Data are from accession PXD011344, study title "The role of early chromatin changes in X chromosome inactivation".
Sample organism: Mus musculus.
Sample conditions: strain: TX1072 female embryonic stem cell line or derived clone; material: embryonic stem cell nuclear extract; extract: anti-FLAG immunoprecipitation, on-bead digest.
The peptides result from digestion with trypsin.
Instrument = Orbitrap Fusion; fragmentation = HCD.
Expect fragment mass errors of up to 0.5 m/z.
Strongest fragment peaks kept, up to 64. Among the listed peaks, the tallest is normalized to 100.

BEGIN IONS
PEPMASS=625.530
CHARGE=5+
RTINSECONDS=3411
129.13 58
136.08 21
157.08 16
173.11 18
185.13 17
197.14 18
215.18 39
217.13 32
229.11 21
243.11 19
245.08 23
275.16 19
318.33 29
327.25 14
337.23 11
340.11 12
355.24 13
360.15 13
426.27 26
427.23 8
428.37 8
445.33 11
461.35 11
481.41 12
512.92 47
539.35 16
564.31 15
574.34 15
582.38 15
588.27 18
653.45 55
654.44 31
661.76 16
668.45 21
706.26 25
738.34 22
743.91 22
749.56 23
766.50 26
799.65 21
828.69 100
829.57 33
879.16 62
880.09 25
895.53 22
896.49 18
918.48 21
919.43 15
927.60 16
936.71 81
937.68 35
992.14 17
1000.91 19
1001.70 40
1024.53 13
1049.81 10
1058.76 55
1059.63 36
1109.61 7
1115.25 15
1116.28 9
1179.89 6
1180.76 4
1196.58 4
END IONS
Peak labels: 828.69 [y15++], 936.71 [y17++], 879.16 [y16++], 129.13 [y1-H2O], 653.45 [b7], 1058.76 [y19++], 654.44 [b7 isotope], 766.50 [b8], 706.26 [y19+++], 895.53 [b9], 743.91 [y20+++], 136.08 [immonium Y], 918.48 [y9], 1000.91 [y18++], 275.16 [y2], 992.14 [y18-H2O++], 564.31 [b6-H2O], 1115.25 [y20++], 582.38 [b6], 574.34 [y5], 919.43 [y9 isotope], 327.25 [b7++], 481.41 [b5], 445.33 [y4], 1179.89 [y21++], 1196.58 [b22++]
Sequence: KVPGVTAIELDEDTGTFRIYGESAEAVKK [0.99]
Elemental formula: C138H223N35O47 | Calculated monoisotopic mass: 3122.6136 Da | Share of listed intensity explained: 50% | Bond coverage: 15 of 28 | From protein: RNA-binding protein FXR1 (Fxr1, Q61584) | Observed mass: 3122.614 Da | Residues the ladder does not order: K1-V5, G15-Y20, G21-E22, S23-A24, A26-V27